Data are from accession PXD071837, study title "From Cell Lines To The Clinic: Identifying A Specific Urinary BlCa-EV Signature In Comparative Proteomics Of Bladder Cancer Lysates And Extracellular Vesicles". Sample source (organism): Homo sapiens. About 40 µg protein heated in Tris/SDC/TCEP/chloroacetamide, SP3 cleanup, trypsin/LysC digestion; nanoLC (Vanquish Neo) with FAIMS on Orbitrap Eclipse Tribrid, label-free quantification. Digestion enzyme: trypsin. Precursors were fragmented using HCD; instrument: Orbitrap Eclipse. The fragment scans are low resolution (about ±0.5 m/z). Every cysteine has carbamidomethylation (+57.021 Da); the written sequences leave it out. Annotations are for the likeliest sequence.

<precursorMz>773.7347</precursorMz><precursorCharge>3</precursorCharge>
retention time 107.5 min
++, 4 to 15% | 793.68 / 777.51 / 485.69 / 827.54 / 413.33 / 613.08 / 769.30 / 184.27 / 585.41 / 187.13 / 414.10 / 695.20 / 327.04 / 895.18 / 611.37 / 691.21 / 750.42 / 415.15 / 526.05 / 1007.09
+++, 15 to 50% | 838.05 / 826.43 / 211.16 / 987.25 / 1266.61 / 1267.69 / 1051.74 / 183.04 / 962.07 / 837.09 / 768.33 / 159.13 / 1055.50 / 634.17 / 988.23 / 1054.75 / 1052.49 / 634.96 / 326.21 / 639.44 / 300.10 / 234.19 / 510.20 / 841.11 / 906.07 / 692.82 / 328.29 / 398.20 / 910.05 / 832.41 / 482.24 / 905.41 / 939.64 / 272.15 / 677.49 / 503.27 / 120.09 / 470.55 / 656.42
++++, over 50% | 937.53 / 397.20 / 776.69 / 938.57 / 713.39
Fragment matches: 234.19: y2 | 656.42: y6 | 713.39: y7 | 826.43: y8 | 470.55: y9++ | 585.41: y11++ | 1266.61: y12 | 634.17: y12++ | 677.49: y13++ | 485.69: y14+++ | 776.69: y15++ | 841.11: y16++ | 905.41: y17++ | 962.07: y18++ | 1055.50: y19++ | 211.16: b2 | 397.20: b3 | 510.20: b4 | 768.33: b6 | 987.25: b18++ | 750.42: b6-H2O | 183.04: a2 | 611.37: a5 | 159.13: imm W | 398.20: b3 iso1 | 769.30: b6 iso1 | 827.54: y8 iso1 | 1267.69: y12 iso1
Plausible peptides: {"PLWIEEPTSPDDILGHATISK": 0.99}
Formula: C105H163N25O34; Calculated monoisotopic mass: 2318.1794 Da; Matched intensity: 50%; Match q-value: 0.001; Protein match: Mitochondrial enolase superfamily member 1 (ENOSF1, Q7L5Y1); Position in protein: 272-292; Neutral mass: 2318.182 Da